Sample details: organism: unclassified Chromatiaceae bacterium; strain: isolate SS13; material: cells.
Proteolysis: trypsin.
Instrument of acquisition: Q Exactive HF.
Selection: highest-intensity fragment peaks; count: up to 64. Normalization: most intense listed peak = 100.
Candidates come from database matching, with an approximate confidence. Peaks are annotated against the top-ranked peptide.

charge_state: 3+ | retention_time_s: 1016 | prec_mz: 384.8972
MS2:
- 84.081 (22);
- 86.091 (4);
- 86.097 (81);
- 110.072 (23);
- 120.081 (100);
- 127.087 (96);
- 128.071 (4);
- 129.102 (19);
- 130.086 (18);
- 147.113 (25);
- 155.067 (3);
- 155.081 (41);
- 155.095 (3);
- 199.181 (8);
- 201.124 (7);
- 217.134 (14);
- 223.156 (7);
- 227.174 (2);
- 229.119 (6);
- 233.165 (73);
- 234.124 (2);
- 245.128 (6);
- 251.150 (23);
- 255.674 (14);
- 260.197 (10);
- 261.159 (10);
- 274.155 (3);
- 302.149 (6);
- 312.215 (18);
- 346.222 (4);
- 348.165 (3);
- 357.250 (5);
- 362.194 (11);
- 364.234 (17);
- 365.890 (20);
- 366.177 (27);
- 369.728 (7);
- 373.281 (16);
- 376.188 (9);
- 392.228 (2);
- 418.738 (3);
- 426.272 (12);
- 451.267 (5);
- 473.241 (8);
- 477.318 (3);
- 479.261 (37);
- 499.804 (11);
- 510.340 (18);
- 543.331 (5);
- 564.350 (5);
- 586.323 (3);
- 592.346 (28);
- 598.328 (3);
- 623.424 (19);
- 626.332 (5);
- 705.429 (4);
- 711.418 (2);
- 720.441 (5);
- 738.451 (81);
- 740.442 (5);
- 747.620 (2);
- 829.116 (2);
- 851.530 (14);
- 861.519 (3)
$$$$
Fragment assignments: Imm-K-NH3 (84.081), Imm-L/I (86.097), Imm-H (110.072), Imm-F (120.081), a2 (127.087), y1-H2O (129.102), y1-NH3 (130.086), y1 (147.113), b2 (155.081), LL-CO internal (199.181), ID-CO internal (201.124), PF-CO internal (217.134), LH-CO internal (223.156), LL internal (227.174), ID internal (229.119), FI-CO internal (233.165), PF internal (245.128), LH internal (251.150), y4 2+ (255.674), y2 (260.197), FI internal (261.159), a3 (274.155), b3 (302.149), y5 2+ (312.215), LHL internal (364.234), y9 3+ (365.890), DLH internal (366.177), y6 2+ (369.728), y3 (373.281), FID internal (376.188), y7 2+ (426.272), PFID internal (473.241), LHLL internal (477.318), IDLH internal (479.261), y8 2+ (499.804), y4 (510.340), PFIDL internal (586.323), y5 (623.424), y6-H2O (720.441), y6 (738.451), y7 (851.530)
Possible peptides: {"GPFIDLHLLK": "moderate, 75%", "GPFLDLHLLK": "very low, 20%"}